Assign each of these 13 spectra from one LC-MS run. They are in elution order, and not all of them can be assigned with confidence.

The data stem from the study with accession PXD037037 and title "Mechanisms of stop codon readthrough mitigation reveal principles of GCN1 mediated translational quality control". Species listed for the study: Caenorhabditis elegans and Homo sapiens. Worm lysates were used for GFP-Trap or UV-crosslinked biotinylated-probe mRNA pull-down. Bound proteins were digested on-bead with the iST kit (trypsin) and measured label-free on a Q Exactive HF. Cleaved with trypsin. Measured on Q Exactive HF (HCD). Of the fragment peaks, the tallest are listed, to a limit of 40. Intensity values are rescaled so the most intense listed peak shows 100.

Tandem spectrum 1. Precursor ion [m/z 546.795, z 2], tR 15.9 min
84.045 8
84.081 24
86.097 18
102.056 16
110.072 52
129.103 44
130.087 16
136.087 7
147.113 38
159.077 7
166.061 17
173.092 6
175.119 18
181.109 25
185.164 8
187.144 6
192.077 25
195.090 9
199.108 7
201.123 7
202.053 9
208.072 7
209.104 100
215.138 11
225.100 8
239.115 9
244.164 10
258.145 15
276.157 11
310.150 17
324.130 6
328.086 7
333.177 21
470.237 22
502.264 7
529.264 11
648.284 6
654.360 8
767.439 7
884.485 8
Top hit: none found

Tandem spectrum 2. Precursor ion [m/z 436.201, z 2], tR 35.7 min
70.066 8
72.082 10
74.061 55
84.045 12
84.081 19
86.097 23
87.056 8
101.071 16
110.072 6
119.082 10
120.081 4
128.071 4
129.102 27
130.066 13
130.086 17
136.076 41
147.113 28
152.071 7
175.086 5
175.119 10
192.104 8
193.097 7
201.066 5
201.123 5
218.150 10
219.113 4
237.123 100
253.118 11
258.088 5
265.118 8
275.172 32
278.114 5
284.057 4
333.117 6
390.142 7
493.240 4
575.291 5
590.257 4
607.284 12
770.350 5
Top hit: TYNW[Dioxidation]GAK (prob. 0.90)
Mods: dioxidation on W4
Fragment assignments: y1 (147.113); y2 (218.150); y3 (275.172); y4 (493.240); y5 (607.284); y6 (770.350); b2 (265.118); y1-H2O (129.102); y1-NH3 (130.086); y2-NH3 (201.123); y5-NH3 (590.257); a1 (74.061); a2 (237.123); YN internal (278.114); NW[Dioxidation] internal (333.117); NW[Dioxidation]G internal (390.142); immonium K-NH3 (84.081); immonium N (87.056); immonium Y (136.076)

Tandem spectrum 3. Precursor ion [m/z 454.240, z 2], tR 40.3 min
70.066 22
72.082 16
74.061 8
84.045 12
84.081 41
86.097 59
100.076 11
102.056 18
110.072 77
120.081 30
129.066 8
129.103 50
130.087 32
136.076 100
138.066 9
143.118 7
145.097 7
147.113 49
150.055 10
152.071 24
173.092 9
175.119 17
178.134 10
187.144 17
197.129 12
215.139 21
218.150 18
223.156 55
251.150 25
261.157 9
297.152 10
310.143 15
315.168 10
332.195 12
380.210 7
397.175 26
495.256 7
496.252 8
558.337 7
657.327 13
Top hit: HIFLSM[Dioxidation]K (prob. 0.90)
Mods: dioxidation on M6 | Source protein: 60S ribosomal protein L29 (rpl-29, O45226)
Fragment assignments: y1 (147.113); y2 (310.143); y3 (397.175); y5 (657.327); b2 (251.150); y1-H2O (129.103); y1-NH3 (130.087); b3-H2O (380.210); a2 (223.156); immonium K-NH3 (84.081); immonium L/I (86.097); immonium H (110.072); immonium F (120.081)

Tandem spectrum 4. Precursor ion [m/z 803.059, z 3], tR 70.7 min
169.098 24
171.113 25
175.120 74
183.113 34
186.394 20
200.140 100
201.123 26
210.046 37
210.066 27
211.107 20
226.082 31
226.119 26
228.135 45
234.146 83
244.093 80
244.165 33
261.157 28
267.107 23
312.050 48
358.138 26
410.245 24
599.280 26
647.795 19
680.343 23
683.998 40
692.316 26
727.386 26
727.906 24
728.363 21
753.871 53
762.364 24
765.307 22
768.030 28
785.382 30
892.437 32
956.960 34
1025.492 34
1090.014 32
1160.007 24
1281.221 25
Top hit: NLEHENTILREHLDEEAESK isolated at M+1 (prob. 0.90)
Mods: none | Source protein: Myosin-3 (myo-3, P12844)
Fragment assignments: y2 (234.146); y6 (692.316); y12++ (728.363); y15++ (892.437); y16++ (956.960); y17++ (1025.492); y17+++ (683.998); y18++ (1090.014); b2 (228.135); b2-NH3 (211.107); a2 (200.140)

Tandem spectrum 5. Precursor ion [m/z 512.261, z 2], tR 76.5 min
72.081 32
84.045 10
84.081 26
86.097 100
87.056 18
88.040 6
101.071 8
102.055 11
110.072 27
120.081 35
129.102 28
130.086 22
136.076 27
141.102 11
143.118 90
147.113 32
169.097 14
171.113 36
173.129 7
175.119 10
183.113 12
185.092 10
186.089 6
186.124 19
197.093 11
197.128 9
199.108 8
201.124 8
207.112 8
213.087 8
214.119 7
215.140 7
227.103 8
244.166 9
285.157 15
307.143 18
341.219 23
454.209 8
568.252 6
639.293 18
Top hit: GLNVANFC[Carbamidomethyl]K isolated at M+1 (prob. 0.99)
Mods: carbamidomethylation on C8 | Source protein: Large ribosomal subunit protein uL11m (mrpl-11, P34264)
Fragment assignments: y1 (147.113); y2 (307.143); y3 (454.209); y4 (568.252); y5 (639.293); b2 (171.113); b3 (285.157); y1-H2O (129.102); y1-NH3 (130.086); a2 (143.118); AN internal (186.089); NV-CO internal (186.124); NV internal (214.119); immonium V (72.081); immonium K-NH3 (84.081); immonium L/I (86.097); immonium N (87.056); immonium F (120.081)

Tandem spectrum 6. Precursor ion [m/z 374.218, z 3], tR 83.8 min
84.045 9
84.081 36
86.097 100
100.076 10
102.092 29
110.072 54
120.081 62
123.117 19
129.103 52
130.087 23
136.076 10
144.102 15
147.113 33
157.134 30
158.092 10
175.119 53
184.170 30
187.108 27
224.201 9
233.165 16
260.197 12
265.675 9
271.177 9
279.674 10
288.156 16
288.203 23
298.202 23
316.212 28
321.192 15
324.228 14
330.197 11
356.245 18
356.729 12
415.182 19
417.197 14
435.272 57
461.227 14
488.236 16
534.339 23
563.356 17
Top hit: TK[Carboxymethyl]EAVVFLR (prob. 0.75)
Fragment assignments: y1 (175.119); y2 (288.203); y3 (435.272); y4 (534.339); b2 (288.156); b3 (417.197); b4 (488.236); y1-NH3 (158.092); y2-NH3 (271.177); immonium E-H2O (84.045); immonium L/I (86.097); immonium F (120.081)

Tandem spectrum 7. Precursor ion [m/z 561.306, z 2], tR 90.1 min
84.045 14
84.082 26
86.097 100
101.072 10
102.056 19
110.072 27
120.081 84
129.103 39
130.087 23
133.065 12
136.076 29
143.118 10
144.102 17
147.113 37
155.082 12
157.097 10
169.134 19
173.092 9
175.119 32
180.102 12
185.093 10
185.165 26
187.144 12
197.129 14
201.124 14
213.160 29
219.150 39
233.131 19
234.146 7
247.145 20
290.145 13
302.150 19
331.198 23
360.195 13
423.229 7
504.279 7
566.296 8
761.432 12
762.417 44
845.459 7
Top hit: VLM[Oxidation]PVYLN[Deamidated]R (prob. 0.99)
Mods: oxidation on M3 and deamidation on N8 | Source protein: Vitellogenin-6 (vit-6, P18948)
Fragment assignments: y1 (175.119); y2 (290.145); y4 (566.296); y6 (762.417); b2 (213.160); b3 (360.195); a2 (185.165); immonium L/I (86.097); immonium Y (136.076)

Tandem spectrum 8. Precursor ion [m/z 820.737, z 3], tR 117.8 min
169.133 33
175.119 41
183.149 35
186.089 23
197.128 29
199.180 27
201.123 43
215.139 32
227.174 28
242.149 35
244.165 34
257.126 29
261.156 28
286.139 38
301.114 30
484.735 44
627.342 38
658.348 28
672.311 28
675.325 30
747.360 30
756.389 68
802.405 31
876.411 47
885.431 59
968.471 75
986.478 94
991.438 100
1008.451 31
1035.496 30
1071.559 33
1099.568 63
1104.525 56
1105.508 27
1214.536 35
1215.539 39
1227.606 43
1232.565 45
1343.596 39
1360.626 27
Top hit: RIDELEETIQQIDEEDRAEK isolated at M+1 (prob. 0.99)
Mods: none | Source protein: RNA helicase (ddx-27, Q95XM9)
Fragment assignments: y6 (747.360); y7 (876.411); y8 (991.438); y9 (1104.525); y10 (1232.565); y11 (1360.626); b5 (627.342); b6 (756.389); b7 (885.431); b8 (986.478); b9 (1099.568); b10 (1227.606); y10-NH3 (1215.539); y11-NH3 (1343.596); y11-NH3++ (672.311); b8-H2O (968.471); b8-H2O++ (484.735); TI-H2O internal (197.128); TI internal (215.139); IQ internal (242.149); QQ internal (257.126)

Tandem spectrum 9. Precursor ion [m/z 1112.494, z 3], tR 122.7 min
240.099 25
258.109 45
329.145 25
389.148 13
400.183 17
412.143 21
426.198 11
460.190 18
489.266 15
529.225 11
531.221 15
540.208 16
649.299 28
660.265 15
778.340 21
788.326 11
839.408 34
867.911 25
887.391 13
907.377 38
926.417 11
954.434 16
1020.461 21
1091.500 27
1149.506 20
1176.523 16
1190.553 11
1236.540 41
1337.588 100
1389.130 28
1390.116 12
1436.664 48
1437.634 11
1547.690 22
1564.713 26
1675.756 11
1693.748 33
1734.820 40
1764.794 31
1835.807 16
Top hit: EQGDQPAGAESGGEESAPATFQVHDGLFMTDR isolated at M+1 (prob. 0.90)
Mods: none | Source protein: Dynein heavy chain, cytoplasmic (dhc-1, Q19020)
Fragment assignments: y7 (839.408); y8 (954.434); y9 (1091.500); y10 (1190.553); y15 (1734.820); y15++ (867.911); y22++ (1176.523); y27++ (1389.130); b2 (258.109); b2-H2O (240.099); b4-H2O (412.143); b5-H2O (540.208); AGAE internal (329.145); PAGAE internal (426.198)

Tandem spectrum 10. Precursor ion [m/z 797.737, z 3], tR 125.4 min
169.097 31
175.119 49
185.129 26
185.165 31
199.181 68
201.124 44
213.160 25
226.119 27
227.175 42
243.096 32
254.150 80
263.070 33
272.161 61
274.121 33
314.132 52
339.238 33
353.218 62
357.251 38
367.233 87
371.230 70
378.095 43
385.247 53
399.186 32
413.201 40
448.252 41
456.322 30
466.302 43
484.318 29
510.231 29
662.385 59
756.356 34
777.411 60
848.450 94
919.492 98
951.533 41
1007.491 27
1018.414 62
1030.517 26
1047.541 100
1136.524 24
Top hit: LLPAGSGGTIDM[Oxidation]DVQAADTITTAR isolated at M+1 (prob. 0.80); LLP[Oxidation]AGSGGTIDMDVQAADTITTAR isolated at M+1 (prob. 0.05)
The site of the modification is ambiguous.
Source protein: CCR4-NOT transcription complex subunit let-711 (let-711, Q20937)
Fragment assignments, assuming the first: y1 (175.119); y4 (448.252); y6 (662.385); y7 (777.411); y8 (848.450); y9 (919.492); y10 (1047.541); b2 (227.175); y10-NH3 (1030.517); a2 (199.181); PAG internal (226.119); GTI-H2O internal (254.150); GTI internal (272.161); DM[Oxidation]D internal (378.095)

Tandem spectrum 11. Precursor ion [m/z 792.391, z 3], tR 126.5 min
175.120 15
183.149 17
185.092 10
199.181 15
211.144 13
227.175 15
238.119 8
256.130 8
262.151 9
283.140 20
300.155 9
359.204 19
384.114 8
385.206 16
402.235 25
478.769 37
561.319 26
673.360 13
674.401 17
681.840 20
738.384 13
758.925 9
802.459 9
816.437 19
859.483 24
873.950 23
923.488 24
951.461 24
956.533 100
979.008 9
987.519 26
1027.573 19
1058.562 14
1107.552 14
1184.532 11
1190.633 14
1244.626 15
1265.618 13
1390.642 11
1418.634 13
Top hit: GDNNQVDDRGLYAPGQLWLSR isolated at M+1 (prob. 0.99)
Mods: none | Source protein: Signal peptidase complex catalytic subunit SEC11 (sec-11, Q9N3D0)
Fragment assignments: y1 (175.120); y2 (262.151); y4 (561.319); y5 (674.401); y6 (802.459); y7 (859.483); y8 (956.533); y8++ (478.769); y9 (1027.573); y10 (1190.633); y13++ (758.925); y14++ (816.437); y15++ (873.950); y16++ (923.488); y17++ (987.519); b11 (1184.532); b13 (1418.634); y17-NH3++ (979.008); b4-NH3 (384.114); a13 (1390.642); PGQ internal (283.140)

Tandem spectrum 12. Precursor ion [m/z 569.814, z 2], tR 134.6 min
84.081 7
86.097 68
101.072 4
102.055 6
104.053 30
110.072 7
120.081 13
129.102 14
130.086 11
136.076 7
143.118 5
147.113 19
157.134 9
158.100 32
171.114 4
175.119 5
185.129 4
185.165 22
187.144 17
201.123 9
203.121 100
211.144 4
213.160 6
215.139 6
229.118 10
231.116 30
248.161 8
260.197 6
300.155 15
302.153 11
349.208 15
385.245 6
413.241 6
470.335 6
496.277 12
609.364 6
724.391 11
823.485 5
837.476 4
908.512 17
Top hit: MVAIDIFTTK (prob. 0.99)
Mods: none | Source protein: Eukaryotic translation initiation factor 5A-1 (iff-1, P34563)
Fragment assignments: y1 (147.113); y2 (248.161); y3 (349.208); y4 (496.277); y5 (609.364); y6 (724.391); y7 (837.476); y8 (908.512); b2 (231.116); b3 (302.153); y1-H2O (129.102); y1-NH3 (130.086); a2 (203.121); VA-CO internal (143.118); AI-CO internal (157.134); VA internal (171.114); AI internal (185.129); ID-CO internal (201.123); ID internal (229.118); AID internal (300.155); AIDI internal (413.241); immonium K-NH3 (84.081); immonium L/I (86.097); immonium M (104.053); immonium F (120.081)

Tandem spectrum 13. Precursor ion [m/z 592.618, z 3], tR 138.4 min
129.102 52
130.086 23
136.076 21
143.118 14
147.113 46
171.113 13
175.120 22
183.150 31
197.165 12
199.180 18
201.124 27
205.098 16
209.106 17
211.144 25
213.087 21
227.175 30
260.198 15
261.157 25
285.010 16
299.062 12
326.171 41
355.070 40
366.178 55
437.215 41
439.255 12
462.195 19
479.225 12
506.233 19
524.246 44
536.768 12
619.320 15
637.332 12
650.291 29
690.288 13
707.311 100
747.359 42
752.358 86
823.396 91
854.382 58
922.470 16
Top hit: DLHASLDAVFGGNW[Dioxidation]NK (prob. 0.90)
Mods: dioxidation on W14
Fragment assignments: y1 (147.113); y2 (261.157); y3 (479.225); y5 (650.291); y6 (707.311); y7 (854.382); b3 (366.178); b4 (437.215); b5 (524.246); b6 (637.332); b7 (752.358); b8 (823.396); b9 (922.470); y1-H2O (129.102); y1-NH3 (130.086); y3-NH3 (462.195); y6-NH3 (690.288); b5-H2O (506.233); b6-H2O (619.320); a2 (201.124); AV-CO internal (143.118); AV internal (171.113); FG internal (205.098)